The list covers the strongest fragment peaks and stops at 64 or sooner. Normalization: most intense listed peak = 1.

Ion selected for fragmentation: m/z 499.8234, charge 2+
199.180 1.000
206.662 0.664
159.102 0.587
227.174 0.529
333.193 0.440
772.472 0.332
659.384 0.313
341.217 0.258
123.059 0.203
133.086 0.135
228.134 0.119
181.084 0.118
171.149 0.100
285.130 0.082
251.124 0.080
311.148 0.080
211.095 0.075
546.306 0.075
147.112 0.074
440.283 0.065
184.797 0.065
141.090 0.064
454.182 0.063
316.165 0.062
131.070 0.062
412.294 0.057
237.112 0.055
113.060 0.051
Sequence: LLILNVWK
Certainty: high, 99%
PTMs: none
Theoretical neutral mass: 997.6324 Da
Precursor error: -0.2 ppm
Cleavages seen: 5 of 7
Protein match: Probable Brix domain-containing ribosomal biogenesis protein (PF2010, Q8TZI2)
Location: 53-60
Species: Pyrococcus furiosus
Fragment annotation:
y1 147.11
a2 199.18
b2 227.17
internal-LN 228.13
y2-NH3 316.17
y2 333.19
internal-ILN 341.22
internal-ILNV 440.28
y4 546.31
y5 659.38
y6 772.47

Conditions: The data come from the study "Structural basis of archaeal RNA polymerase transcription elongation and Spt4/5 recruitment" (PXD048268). Sample from Pyrococcus furiosus. Structure-function study of archaeal RNA polymerase and Spt4/5 in Pyrococcus furiosus. Affinity purification-mass spectrometry compared His-tagged RNA polymerase (rpoD-tagged strain) pulldowns with a His-tag-only control strain to identify interacting proteins, four replicates each. The sample: material: His-tag affinity eluate from cell lysate; genotype: His-tagged rpoD (RNA polymerase subunit D); treatment: pulldown bait: His-tagged RNA polymerase; time: 12 hours growth; medium: half-strength SME with yeast extract, peptone, pyruvate; setting: 95 °C, anaerobic. Protein cleavage by trypsin. The instrument was Q Exactive HF.